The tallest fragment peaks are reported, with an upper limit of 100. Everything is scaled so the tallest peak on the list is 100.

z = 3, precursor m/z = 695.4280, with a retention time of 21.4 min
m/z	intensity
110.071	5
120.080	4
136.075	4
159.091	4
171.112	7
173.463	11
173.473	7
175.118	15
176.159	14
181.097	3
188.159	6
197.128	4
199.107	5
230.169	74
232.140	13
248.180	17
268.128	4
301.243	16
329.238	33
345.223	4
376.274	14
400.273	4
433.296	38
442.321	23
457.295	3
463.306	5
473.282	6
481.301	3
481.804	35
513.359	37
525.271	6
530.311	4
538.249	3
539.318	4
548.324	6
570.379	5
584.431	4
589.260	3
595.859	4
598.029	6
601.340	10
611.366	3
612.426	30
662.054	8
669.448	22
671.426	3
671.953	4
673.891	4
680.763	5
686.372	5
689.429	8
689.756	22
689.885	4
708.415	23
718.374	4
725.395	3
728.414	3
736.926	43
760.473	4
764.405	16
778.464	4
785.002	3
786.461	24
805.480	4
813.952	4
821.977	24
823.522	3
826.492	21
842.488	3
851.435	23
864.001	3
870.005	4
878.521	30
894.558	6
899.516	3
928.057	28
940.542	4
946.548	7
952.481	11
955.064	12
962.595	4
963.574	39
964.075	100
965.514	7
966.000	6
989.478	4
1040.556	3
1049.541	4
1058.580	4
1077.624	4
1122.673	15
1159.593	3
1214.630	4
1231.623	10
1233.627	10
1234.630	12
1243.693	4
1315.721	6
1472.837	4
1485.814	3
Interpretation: [+229.1629]-VLAVGPGALDK[+229.1629]D[+57.0215]GK[+229.1629]
Posterior probability: 85%
Not ruled out: none close
PTMs: a TMT 6/10/11-plex tag on the N-terminus, a TMT 6/10/11-plex tag on K11, carbamidomethylation on D12 and a TMT 6/10/11-plex tag on K14
Molecular formula: C85[13C]12H165N20[15N]3O26
Calculated mass: 2083.2610 Da
Explained intensity: 50%
Bond coverage: 11 of 13
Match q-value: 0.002
Species: Chaetomium thermophilum
Precursor neutral mass: 2083.262 Da
Fragment ions:
y1 +K[+229.1629]	376.274
y2 +G	433.296
y4 +K[+229.1629]D[+57.0215]	962.595
y4++	481.804
y5 +D	1077.624
y5++	539.318
y6++ +L	595.859
y9++ +PGA	708.415
y10 +G	1472.837
y10++	736.926
y11++ +V	786.461
y12++ +A	821.977
y12+++	548.324
y13++ +L	878.521
b1 +[+229.1629]-V	329.238
b2 +L	442.321
b3 +A	513.359
b4 +V	612.426
b5 +G	669.448
b7 +PG	823.522
b8 +A	894.558
b10 +LD	1122.673
b12++ +K[+229.1629]D[+57.0215]	826.492
y5-H2O++	530.311
y10-NH3++	728.414
y13-NH3++	870.005
a1	301.243
a4	584.431
p-NH3+++	689.756
internal AV	171.112
cleaved tag	230.169

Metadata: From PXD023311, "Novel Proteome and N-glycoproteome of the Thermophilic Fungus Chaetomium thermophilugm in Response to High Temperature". Species: Thermochaetoides thermophila. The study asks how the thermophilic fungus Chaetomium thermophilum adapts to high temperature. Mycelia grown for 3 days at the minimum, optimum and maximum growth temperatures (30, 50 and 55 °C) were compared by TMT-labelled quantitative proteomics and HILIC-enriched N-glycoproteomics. Proteins were proteolysed with trypsin. Acquisition: HCD on Q Exactive Plus.